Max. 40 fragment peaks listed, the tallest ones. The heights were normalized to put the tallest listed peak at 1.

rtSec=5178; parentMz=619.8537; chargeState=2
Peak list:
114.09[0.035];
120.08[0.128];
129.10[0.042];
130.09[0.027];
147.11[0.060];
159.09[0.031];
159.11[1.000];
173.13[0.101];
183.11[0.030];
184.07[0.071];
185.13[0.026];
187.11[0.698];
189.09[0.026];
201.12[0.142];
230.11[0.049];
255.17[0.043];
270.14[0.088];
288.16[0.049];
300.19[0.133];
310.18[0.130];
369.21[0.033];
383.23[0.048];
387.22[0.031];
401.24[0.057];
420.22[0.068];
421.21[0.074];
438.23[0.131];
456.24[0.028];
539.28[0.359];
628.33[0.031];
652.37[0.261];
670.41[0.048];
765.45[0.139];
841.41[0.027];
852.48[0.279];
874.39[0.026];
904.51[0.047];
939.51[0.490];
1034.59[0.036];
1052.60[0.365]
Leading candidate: SVLSSLITQYK
Estimated confidence: secure
PTMs: none
Monoisotopic mass: 1237.6918 Da
Bonds covered: 9 of 10
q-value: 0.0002
Source protein: Prefoldin beta-like protein (A0A0F7SM99)
Organism: Phaffia rhodozyma
Order taken from the database: S1-V2
Fragment ions:
159.11  a2
187.11  b2
939.51  y8
1052.60  y9
539.28  y4
852.48  y7
652.37  y5
201.12  internal LS
765.45  y6
300.19  b3
438.23  y3
310.18  y2
173.13  internal LS-28
270.14  internal LSS-18
421.21  y3-17
420.22  y3-18
147.11  y1
401.24  internal LSSL
288.16  internal LSS
230.11  internal TQ
383.23  y6^2+
129.10  y1-18
1034.59  y9-18
369.21  b4-18
387.22  b4
183.11  internal LS-18
456.24  b5-18
130.09  y1-17

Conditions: Derived from Phaffia rhodozyma. The digestion used trypsin. Spectra from Q Exactive HF-X, fragmentation method HCD.